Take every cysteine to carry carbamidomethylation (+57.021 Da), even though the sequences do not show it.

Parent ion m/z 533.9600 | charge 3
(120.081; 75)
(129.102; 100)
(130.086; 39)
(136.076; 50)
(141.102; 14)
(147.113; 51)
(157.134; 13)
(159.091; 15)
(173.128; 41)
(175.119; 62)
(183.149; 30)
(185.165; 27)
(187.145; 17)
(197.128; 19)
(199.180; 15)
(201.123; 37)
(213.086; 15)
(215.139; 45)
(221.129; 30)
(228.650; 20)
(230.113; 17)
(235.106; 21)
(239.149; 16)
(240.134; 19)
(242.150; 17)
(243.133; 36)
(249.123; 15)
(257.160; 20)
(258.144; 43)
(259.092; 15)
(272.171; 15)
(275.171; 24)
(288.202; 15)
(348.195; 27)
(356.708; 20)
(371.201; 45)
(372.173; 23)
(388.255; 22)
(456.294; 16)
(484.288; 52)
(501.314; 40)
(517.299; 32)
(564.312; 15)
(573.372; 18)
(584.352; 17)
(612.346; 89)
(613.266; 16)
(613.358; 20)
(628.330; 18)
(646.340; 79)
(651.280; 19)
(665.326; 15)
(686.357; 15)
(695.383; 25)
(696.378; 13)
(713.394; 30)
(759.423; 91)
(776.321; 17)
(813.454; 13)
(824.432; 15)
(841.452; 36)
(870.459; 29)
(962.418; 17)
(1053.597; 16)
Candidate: VRDLQTQLEELQK (0.99)
Modifications: none
Chemical formula: C68H118N20O24
Theoretical neutral mass: 1598.8628 Da
Precursor mass error: -2.9 ppm
Bond coverage: 10 of 12
Source protein: Golgin subfamily A member 4 (GOLGA4, Q13439)
Protein positions: 2074-2086
Species: Homo sapiens
Observed mass: 1598.858 Da
Order not fixed by the main ion series: V1-D3
Explained peaks: y1 at 147.113 | y2 at 275.171 | y3 at 388.255 | y4 at 517.299 | y5 at 646.340 | y6 at 759.423 | b3 at 371.201 | b4 at 484.288 | b5 at 612.346 | b6 at 713.394 | b7 at 841.452 | y1-H2O at 129.102 | y1-NH3 at 130.086 | y2-H2O at 257.160 | y2-NH3 at 258.144 | y5-H2O at 628.330 | y7-NH3 at 870.459 | b2-NH3 at 239.149 | b2-NH3++ at 120.081 | b6-H2O at 695.383 | b6-H2O++ at 348.195 | b7-NH3 at 824.432 | a4 at 456.294 | a5 at 584.352 | a7 at 813.454 | internal LE-CO at 215.139 | internal QT at 230.113 | internal LQ at 242.150 | internal LE at 243.133 | internal EE at 259.092 | internal LEE at 372.173

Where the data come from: Source organism: Homo sapiens. Experimental condition: run type: fraction series; strain: HEK293; material: cells; dose: 250 µg peptide; fraction: 03. The protein sample was treated with trypsin for digestion. Which fragmentation method? HCD.